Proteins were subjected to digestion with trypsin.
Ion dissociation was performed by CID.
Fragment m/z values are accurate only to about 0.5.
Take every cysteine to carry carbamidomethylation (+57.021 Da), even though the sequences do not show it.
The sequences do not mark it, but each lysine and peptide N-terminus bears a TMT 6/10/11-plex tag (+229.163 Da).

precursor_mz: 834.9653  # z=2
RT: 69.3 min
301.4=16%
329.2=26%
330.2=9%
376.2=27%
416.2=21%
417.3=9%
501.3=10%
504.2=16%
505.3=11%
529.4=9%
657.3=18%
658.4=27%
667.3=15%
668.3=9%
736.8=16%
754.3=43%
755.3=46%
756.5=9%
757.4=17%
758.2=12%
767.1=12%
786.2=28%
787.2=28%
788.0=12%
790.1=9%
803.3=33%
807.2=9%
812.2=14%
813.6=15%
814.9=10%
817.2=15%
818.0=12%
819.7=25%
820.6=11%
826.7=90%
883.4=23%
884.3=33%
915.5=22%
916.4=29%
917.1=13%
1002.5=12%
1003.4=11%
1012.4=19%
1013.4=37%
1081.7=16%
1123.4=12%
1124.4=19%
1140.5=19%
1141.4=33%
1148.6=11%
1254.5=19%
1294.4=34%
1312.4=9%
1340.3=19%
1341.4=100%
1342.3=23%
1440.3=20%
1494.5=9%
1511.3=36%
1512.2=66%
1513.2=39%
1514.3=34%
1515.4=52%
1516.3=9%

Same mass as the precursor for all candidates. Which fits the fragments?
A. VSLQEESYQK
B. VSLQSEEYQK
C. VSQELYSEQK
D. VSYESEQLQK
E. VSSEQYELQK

Answer: A, VSLQEESYQK.

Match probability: 99%
Peak identities:
ion	m/z
precursor-NH3²⁺	826.7
y4	754.3
b5	786.2
y1	376.2
b1	329.2
y5	883.4
b6	915.5
b2	416.2
y7	1140.5
y6	1012.4
b4	657.3
y2	504.2
y3	667.3
b7	1002.5
b8-NH3	1148.6
a3	501.3
b3	529.4